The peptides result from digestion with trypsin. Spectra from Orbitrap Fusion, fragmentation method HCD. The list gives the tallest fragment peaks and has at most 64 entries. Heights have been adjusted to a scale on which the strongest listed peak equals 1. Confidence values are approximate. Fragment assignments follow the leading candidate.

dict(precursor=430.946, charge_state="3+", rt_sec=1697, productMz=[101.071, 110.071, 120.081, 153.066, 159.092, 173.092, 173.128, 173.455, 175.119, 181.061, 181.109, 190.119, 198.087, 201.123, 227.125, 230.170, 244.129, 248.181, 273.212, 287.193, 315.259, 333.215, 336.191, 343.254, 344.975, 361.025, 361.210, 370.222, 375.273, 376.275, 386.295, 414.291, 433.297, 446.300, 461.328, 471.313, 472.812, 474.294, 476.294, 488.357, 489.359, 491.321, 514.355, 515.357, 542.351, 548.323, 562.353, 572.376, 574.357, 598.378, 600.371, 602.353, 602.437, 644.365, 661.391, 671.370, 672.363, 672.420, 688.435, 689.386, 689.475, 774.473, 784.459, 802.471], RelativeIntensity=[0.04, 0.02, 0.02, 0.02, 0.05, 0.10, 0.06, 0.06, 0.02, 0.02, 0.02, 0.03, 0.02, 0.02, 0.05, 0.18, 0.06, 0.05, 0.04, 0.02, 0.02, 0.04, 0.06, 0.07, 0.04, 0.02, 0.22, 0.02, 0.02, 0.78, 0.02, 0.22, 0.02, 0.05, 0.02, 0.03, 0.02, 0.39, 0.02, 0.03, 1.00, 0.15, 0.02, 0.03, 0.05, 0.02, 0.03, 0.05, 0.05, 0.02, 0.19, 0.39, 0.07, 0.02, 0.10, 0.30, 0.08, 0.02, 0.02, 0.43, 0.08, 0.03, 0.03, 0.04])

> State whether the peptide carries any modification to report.
Yes, it bears a TMT 6/10/11-plex tag on the N-terminus and a TMT 6/10/11-plex tag on K7.

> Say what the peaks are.
376.275: y1 +K[TMT6plex]
489.359: y2 +L
689.475: y4 +SL
361.210: b1 +[TMT6plex]-M
474.294: b2 +L
602.353: b3 +Q
689.386: b4 +S
802.471: b5 +L
671.370: b4-H2O
672.363: b4-NH3
784.459: b5-H2O
333.215: a1
446.300: a2
574.357: a3
661.391: a4
774.473: a5
173.128: internal SL-CO
201.123: internal SL
101.071: imm(Q)
230.170: whole tag

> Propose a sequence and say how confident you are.
1) [TMT6plex]-MLQSLLK[TMT6plex] (very strong)

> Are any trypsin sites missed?
Missed cleavages: none.

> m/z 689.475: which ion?
m/z 689.475 represents y4, namely the last 4 residues (SLLK), charge 1+.

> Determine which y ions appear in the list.
y1, y2 and y4.

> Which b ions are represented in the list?
b1, b2, b3, b4 and b5.